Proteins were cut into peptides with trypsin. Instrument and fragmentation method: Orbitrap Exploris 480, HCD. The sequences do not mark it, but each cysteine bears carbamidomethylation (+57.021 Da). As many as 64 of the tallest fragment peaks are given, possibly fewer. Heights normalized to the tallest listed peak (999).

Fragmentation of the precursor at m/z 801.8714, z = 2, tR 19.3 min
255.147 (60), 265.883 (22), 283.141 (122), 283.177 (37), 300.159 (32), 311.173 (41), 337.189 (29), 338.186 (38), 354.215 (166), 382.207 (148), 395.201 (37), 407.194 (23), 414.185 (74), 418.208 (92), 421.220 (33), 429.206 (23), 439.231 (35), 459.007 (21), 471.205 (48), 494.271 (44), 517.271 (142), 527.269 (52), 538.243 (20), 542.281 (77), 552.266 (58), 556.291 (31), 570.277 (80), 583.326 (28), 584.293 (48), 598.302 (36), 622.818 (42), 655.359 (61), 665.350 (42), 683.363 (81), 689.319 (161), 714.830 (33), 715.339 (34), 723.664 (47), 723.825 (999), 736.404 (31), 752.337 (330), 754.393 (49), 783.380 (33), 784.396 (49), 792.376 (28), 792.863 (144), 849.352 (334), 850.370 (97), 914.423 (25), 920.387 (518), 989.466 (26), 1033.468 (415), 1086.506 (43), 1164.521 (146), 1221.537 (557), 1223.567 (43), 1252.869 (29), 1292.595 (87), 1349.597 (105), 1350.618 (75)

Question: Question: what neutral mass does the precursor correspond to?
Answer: The neutral mass is 1601.728 Da, from (m/z − 1.00728) × 2.

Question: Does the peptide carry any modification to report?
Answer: No, none.

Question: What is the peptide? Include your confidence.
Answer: VGPGAGMLACGDVGEGR - 99%

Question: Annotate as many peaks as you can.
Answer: y4 418.21 | y5 517.27 | y7 689.32 | y8 849.35 | y9 920.39 | y10 1033.47 | y11 1164.52 | y12 1221.54 | y13 1292.60 | y14 1349.60 | y15^2 723.83 | y16^2 752.34 | b4 311.17 | b5 382.21 | b6 439.23 | b7 570.28 | b8 683.36 | b9 754.39 | b10 914.42 | y15-18^2 714.83 | b6-18 421.22 | b7-18 552.27 | b8-18 665.35 | a4 283.18 | a5 354.22 | a8 655.36 | p-18^2 792.86 | GPGA internal 283.14 | PGAGML internal 527.27

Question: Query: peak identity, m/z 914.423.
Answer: The peak at m/z 914.423 comes from b10, that is, the first 10 residues (VGPGAGMLAC), charge 1+.

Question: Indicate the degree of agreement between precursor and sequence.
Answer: The m/z should be 801.8718 in theory, so the error is -0.5 ppm.

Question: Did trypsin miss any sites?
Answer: Zero missed sites.